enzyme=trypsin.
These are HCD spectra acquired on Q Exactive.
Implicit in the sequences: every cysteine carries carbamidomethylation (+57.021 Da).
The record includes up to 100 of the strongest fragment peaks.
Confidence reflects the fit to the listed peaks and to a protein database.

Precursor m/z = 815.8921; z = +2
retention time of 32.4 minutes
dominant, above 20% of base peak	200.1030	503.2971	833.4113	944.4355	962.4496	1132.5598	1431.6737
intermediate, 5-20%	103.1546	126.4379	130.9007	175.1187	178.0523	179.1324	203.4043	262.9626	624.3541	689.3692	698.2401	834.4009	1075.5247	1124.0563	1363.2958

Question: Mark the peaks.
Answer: 175.1187 y_1 +R | 503.2971 y_4 +SLQ | 689.3692 y_6 +GE | 833.4113 y_8 +GS | 962.4496 y_9 +E | 1075.5247 y_10 +I | 1132.5598 y_11 +G | 1431.6737 y_14 +GNQ | 200.1030 b_2 +AQ | 944.4355 y_9-H2O

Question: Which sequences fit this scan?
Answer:
  AQGNQGIEGSGESLQR	99%

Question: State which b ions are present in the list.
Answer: b2.

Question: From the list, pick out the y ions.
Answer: y1, y4, y6, y8, y9, y10, y11 and y14.